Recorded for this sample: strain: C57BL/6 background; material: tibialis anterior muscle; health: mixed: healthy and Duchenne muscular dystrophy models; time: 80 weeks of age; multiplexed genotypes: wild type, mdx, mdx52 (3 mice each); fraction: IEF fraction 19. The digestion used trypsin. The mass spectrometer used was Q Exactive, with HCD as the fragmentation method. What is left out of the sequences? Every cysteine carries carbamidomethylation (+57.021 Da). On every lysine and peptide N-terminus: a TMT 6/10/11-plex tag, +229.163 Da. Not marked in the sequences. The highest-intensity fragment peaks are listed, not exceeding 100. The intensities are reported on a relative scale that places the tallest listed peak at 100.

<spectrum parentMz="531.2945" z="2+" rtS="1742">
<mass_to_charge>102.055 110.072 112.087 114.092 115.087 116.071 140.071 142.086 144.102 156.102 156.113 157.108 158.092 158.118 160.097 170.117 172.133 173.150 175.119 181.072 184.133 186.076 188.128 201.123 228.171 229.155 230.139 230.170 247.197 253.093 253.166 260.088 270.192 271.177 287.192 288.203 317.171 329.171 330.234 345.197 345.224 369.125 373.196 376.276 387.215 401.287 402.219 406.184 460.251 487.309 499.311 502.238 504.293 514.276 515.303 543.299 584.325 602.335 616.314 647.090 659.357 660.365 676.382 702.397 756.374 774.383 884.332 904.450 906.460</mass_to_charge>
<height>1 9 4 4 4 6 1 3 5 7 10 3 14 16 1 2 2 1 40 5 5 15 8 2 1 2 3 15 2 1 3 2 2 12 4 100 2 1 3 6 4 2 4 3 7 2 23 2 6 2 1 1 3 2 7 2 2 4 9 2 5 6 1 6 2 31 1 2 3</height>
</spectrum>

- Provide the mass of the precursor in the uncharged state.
  The value is 1060.574 Da, the product of (m/z − 1.00728) and 2.

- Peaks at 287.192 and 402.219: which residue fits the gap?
  Measured gap 115.027 versus residue mass 115.027: a match to aspartate (D).

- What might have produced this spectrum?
  1. GDLSGDLR, probability 0.99

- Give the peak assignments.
  288.20 → y2
175.12 → y1
774.38 → b6
402.22 → b2
230.17 → cleaved tag
158.09 → y1-NH3
271.18 → y2-NH3
515.30 → b3
460.25 → y4
660.37 → y6
659.36 → b5
112.09 → R-NH3 immonium
287.19 → b1
602.34 → b4
157.11 → y1-H2O
756.37 → b6-H2O
201.12 → internal LS
584.33 → b4-H2O
270.19 → y2-H2O
487.31 → a3
260.09 → internal SGD

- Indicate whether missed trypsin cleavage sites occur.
  Count: 0.